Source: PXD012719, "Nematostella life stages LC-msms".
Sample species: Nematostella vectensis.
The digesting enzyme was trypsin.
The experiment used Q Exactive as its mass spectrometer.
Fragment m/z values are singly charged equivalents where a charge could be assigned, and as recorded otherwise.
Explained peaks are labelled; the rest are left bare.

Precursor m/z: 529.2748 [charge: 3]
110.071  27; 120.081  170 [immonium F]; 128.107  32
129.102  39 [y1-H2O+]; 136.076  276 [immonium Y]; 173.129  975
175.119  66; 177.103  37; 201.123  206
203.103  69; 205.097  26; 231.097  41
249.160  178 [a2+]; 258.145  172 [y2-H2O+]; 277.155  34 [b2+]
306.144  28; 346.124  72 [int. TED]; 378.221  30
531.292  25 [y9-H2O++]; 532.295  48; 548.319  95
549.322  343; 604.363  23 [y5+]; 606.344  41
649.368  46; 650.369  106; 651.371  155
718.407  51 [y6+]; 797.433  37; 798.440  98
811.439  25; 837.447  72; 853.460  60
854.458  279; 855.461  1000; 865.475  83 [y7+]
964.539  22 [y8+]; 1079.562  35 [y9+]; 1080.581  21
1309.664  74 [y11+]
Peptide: YLTEDVFNSLKEK
Reliability: confident, 99%
Calculated monoisotopic mass: 1584.8035 Da | Bonds covered: 6 of 12 | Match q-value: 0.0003 | Measured neutral mass: 1584.803 Da